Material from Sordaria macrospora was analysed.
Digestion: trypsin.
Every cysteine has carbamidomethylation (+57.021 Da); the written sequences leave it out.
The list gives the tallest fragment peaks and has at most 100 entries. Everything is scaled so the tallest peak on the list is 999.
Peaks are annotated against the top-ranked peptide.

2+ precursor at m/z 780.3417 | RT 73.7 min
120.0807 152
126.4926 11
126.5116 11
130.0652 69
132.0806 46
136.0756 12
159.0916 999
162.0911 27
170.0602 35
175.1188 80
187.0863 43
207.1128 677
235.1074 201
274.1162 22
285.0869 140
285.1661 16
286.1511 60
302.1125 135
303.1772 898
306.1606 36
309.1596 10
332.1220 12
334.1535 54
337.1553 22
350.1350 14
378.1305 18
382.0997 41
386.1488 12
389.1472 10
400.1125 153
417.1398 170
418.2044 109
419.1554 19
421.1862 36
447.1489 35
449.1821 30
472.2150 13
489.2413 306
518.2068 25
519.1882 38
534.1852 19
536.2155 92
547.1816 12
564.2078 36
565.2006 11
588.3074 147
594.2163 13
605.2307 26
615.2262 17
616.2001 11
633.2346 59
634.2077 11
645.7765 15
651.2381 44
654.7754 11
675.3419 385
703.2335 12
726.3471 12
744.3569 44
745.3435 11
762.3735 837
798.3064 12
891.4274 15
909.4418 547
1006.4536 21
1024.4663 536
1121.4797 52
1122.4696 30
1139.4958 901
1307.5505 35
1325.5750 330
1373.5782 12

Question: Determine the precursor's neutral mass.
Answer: 1558.669 Da, obtained as 2 × (m/z − 1.00728).

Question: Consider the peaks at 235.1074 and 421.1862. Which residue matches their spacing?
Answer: Peak-to-peak difference 186.0788; matches tryptophan (W), residue mass 186.0793.

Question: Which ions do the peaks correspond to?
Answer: 175.1188 (y1), 303.1772 (y2), 418.2044 (y3), 489.2413 (y4), 588.3074 (y5), 675.3419 (y6), 762.3735 (y7), 909.4418 (y8), 1024.4663 (y9), 1139.4958 (y10), 1325.5750 (y11), 235.1074 (b2), 421.1862 (b3), 536.2155 (b4), 651.2381 (b5), 798.3064 (b6), 285.1661 (y2-H2O), 286.1511 (y2-NH3), 472.2150 (y4-NH3), 744.3569 (y7-H2O), 745.3435 (y7-NH3), 891.4274 (y8-H2O), 1006.4536 (y9-H2O), 1121.4797 (y10-H2O), 1122.4696 (y10-NH3), 654.7754 (y11-NH3²⁺), 518.2068 (b4-H2O), 633.2346 (b5-H2O), 207.1128 (a2), 274.1162 (int WD-CO), 302.1125 (int WD), 306.1606 (int FW-CO), 332.1220 (int DFS-H2O), 334.1535 (int FW), 350.1350 (int DFS), 378.1305 (int DDF), 417.1398 (int WDD), 449.1821 (int FWD), 564.2078 (int FWDD), 120.0807 (imm F), 159.0916 (imm W)

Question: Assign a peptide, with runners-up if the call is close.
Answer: {"SFWDDFSSVADQR": "99%"}

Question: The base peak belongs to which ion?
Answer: Ion: imm W. m/z: 159.0916. Corresponds to the immonium ion of tryptophan.

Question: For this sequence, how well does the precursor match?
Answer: Taking 780.3417 as the calculated m/z, the error equals 0.0 ppm.

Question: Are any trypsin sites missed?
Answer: No missed sites.

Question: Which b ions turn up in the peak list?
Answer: b2, b3, b4, b5 and b6.